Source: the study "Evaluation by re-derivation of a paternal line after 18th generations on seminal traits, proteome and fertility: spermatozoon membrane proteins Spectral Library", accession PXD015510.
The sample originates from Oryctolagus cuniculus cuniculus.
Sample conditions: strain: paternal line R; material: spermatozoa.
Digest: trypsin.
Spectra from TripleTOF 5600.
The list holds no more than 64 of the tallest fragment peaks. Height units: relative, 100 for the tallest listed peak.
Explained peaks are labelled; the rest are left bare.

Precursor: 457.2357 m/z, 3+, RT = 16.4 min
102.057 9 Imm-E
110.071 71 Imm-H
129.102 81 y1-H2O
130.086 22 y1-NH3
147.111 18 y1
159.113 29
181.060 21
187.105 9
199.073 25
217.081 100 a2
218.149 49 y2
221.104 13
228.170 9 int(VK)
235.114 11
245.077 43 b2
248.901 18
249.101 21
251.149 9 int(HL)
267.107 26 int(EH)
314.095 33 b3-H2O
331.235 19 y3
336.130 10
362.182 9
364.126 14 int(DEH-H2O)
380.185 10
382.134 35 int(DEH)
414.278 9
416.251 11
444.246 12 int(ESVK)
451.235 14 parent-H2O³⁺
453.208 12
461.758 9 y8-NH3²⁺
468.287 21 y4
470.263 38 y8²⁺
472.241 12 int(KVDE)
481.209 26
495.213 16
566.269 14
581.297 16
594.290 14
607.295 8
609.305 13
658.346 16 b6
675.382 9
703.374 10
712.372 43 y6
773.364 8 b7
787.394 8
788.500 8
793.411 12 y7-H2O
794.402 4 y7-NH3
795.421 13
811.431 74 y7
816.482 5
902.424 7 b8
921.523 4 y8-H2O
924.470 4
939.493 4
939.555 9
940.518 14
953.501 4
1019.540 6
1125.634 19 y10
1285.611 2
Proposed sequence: DESVKVDEHLAK
Chance of being right: 99%
Mods: none; Elemental formula: C58H96N16O22; Precursor error: -2.4 ppm; Explained intensity: 67%; Bonds covered: 9 of 11; Neutral mass: 1368.685 Da; Order not shown by the fragments: D1-E2, S3-V4